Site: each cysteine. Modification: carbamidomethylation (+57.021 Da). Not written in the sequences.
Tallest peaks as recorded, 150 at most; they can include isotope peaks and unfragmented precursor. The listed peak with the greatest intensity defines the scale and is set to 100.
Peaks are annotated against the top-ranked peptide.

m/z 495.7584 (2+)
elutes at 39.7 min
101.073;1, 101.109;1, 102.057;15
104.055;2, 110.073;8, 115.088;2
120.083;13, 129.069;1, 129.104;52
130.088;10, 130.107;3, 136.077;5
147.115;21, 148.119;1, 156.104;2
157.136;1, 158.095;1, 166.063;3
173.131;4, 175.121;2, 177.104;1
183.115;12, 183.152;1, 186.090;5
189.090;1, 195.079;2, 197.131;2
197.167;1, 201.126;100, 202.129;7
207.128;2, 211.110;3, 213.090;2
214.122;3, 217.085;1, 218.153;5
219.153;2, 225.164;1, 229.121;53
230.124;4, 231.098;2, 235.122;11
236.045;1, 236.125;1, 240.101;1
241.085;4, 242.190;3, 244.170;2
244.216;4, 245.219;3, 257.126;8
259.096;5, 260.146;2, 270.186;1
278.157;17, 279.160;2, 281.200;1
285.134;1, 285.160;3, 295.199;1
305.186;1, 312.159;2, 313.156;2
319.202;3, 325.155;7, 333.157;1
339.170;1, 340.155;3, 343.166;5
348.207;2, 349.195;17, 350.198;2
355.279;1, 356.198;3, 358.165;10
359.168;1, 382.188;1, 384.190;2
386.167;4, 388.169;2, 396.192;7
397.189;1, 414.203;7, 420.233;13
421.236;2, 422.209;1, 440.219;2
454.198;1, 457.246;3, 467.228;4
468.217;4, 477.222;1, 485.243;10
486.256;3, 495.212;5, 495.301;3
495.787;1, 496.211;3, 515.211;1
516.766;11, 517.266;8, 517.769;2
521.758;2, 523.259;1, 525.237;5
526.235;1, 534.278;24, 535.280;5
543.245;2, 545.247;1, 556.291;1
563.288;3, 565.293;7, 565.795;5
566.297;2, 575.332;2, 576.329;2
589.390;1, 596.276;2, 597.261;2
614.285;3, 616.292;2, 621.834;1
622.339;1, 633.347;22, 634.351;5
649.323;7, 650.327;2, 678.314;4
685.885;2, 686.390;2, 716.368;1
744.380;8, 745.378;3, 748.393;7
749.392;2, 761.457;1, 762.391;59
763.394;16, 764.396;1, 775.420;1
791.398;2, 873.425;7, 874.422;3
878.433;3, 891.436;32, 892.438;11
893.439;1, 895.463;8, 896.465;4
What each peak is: 101.109: K immonium; 102.057: E immonium; 104.055: M immonium; 129.104: y1-H2O; 130.088: y1-NH3; 130.107: y1-H2O M+1; 147.115: y1; 148.119: y1 M+1; 158.095: int(NA-CO); 186.090: int(NA); 201.126: a2; 202.129: a2 M+1; 211.110: b2-H2O; 214.122: int(VN); 229.121: b2; 230.124: b2 M+1; 241.085: int(EE-H2O); 257.126: int(NAA); 259.096: int(EE); 260.146: y2-H2O; 278.157: y2; 279.160: y2 M+1; 285.160: int(VNA); 325.155: int(EVN-H2O); 340.155: b3-H2O; 343.166: int(EVN); 349.195: y3; 350.198: y3 M+1; 356.198: int(VNAA); 358.165: b3; 359.168: b3 M+1; 388.169: int(NAAM); 414.203: int(EVNA); 420.233: y4; 421.236: y4 M+1; 534.278: y5; 535.280: y5 M+1; 633.347: y6; 634.351: y6 M+1; 744.380: y7-H2O; 745.378: y7-H2O M+1; 762.391: y7; 763.394: y7 M+1; 764.396: y7 M+2; 873.425: y8-H2O; 874.422: y8-H2O M+1; 891.436: y8; 892.438: y8 M+1; 893.439: y8 M+2
Likeliest peptide: VEEVNAAMK
Match probability: 99%
Alternatives: none close
Molecular formula: C41H71N11O15S | Calculated monoisotopic mass: 989.4852 Da | Precursor error: +17.2 ppm | Share of listed intensity explained: 67% | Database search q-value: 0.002 | Cleavage: one end was not made by the enzyme | Order not fixed by the main ion series: none

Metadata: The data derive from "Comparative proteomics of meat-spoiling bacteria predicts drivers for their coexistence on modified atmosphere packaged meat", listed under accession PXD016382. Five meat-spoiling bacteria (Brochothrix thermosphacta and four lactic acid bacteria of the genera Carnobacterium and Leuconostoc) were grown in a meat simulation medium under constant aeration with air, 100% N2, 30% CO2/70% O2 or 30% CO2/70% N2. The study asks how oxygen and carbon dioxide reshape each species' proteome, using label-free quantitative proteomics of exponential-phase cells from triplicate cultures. Recorded for this sample: material: bacterial cells; medium: meat simulation medium; time: exponential growth phase. Digestion protease: trypsin. Recorded with HCD fragmentation (instrument: Q Exactive HF-X).